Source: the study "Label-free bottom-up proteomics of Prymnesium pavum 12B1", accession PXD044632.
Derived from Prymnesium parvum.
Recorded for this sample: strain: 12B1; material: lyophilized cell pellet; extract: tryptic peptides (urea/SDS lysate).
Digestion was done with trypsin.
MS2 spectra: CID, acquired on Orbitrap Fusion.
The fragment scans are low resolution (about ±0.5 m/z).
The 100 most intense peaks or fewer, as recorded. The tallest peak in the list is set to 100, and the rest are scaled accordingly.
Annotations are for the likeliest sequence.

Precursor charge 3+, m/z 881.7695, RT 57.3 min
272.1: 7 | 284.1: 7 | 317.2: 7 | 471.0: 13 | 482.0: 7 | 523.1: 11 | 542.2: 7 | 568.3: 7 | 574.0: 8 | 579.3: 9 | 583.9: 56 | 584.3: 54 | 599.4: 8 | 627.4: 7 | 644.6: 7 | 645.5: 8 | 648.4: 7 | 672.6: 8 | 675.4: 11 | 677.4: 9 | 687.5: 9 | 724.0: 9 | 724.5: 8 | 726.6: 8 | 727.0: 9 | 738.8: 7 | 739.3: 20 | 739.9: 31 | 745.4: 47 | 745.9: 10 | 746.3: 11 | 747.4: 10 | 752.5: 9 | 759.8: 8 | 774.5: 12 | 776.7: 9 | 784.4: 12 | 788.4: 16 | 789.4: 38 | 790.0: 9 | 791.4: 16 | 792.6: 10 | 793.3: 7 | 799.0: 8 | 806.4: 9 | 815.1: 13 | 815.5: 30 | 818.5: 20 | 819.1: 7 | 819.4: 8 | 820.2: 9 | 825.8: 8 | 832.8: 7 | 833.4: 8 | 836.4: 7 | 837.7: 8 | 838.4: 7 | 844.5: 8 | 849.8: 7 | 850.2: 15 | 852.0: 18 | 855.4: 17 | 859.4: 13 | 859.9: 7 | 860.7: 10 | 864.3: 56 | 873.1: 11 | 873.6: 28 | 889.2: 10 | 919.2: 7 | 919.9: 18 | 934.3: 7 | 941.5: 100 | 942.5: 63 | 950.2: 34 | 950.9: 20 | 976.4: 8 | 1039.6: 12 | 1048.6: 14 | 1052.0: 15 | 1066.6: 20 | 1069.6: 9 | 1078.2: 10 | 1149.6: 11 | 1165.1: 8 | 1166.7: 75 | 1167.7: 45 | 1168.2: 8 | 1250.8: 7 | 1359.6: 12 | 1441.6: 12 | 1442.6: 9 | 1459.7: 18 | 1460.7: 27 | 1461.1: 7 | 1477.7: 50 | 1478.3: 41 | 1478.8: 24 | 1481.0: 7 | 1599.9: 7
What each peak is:
583.9: y(12) 2+
648.4: y(7)
675.4: b(13) 2+
739.3: b(15) 2+
745.4: y(8)
788.4: b(8)-H2O or b(16) 2+
789.4: y(17) 2+
806.4: b(8)
844.5: y(9)
852.0: b(17) 2+
941.5: y(10)
942.5: y(10) iso1
950.2: b(19) 2+
1048.6: b(10)-H2O
1052.0: y(22) 2+
1066.6: b(10)
1069.6: y(11)
1166.7: y(12)
1167.7: y(12) iso1
1459.7: b(15)-H2O
1460.7: b(15)-NH3
1477.7: b(15)
Shortlist:
1. EAPKDPPAPYPADGAPQPVPSAASNAK	probable
Chemical formula: C117H179N31O39
Error: -4.1 ppm
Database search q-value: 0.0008
From protein: CS domain-containing protein (AB1Y20_017798, A0AB34JMM3)
Species: Prymnesium parvum
Neutral mass: 2642.287 Da